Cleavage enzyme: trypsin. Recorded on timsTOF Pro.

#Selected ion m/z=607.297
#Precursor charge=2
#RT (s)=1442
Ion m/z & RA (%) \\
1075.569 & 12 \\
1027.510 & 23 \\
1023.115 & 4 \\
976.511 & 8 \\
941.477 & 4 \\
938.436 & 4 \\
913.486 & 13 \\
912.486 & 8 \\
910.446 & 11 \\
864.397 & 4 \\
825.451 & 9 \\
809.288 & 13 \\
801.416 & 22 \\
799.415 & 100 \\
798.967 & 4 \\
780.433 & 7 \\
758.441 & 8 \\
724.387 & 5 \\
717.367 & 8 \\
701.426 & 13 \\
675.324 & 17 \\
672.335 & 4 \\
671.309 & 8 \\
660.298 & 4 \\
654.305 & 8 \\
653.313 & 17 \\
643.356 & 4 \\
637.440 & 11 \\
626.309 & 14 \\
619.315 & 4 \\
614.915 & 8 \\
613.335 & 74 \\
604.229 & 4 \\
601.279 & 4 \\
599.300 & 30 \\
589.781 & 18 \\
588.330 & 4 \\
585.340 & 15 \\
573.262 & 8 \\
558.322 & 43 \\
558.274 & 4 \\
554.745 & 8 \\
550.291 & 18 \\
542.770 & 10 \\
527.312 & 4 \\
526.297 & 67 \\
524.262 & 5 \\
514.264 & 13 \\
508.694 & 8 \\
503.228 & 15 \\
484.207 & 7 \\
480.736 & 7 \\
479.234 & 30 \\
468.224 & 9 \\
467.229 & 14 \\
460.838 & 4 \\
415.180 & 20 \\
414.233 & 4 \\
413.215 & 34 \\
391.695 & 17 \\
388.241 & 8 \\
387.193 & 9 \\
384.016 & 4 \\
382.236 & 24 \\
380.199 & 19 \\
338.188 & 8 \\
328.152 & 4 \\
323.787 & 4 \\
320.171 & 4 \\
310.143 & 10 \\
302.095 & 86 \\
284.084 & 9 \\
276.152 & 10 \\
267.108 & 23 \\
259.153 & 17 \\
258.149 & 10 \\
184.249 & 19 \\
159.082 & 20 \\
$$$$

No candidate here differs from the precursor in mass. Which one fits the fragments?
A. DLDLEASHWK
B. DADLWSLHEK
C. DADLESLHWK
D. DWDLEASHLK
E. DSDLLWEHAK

The answer is B, DADLWSLHEK. Per candidate, the matched b and y ions number 0 for A, 11 for B, 6 for C, 1 for D and 0 for E.

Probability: 0.99
Ion assignments:
| m/z | ion |
|---|---|
| 799.415 | y6 |
| 302.095 | b3 |
| 613.335 | y5 |
| 526.297 | y4 |
| 413.215 | y3 |
| 267.108 | internal HE |
| 1027.510 | y8 |
| 415.180 | b4 |
| 391.695 | y6-NH3²⁺ |
| 514.264 | y8²⁺ |
| 258.149 | y2-H2O |
| 276.152 | y2 |
| 284.084 | b3-H2O |
| 912.486 | y7 |
| 524.262 | internal WSLH |
| 938.436 | b8 |